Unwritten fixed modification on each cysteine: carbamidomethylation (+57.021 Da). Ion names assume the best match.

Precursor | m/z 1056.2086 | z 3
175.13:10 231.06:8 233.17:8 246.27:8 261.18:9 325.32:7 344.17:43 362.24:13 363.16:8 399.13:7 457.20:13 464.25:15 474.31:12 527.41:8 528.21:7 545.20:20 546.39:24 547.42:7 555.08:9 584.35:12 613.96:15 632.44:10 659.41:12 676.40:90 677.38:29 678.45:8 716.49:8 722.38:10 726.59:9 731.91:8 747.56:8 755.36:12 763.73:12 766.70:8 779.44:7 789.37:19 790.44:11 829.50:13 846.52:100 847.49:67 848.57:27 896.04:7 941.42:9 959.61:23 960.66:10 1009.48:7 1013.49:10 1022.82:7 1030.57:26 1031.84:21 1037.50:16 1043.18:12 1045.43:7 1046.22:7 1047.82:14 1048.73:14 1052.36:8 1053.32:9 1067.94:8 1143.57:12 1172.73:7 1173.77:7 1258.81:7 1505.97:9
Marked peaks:
y1	175.13
y2	246.27
y4	464.25
b5-H2O	474.31
b6-H2O	545.20
y6-NH3	659.41
y6	676.40
y6 iso1	677.38
y7	789.37
y7 iso1	790.44
y8-NH3	829.50
y8	846.52
y8 iso1	847.49
y9	959.61
y9 iso1	960.66
y10-NH3	1013.49
y10	1030.57
y11	1143.57
Proposed sequence: TTMASASAGLGGADSVTALPYTLALGLPDAFAR [0.90]
Chemical formula: C139H224N36O46S
Monoisotopic mass: 3165.6016 Da
Share of listed intensity explained: 49%
Bonds covered: 9 of 32
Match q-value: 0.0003
Measured neutral mass: 3165.604 Da
Order taken from the database: T1-T22, P28-D29, A30-F31

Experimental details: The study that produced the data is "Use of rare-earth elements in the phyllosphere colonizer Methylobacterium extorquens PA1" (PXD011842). organism=Methylorubrum extorquens PA1. Recorded for this sample: strain: PA1; material: bacterial cells. For digestion, trypsin was used. Instrument: Orbitrap Fusion, HCD. MS2 resolution: low (0.5 m/z tolerance).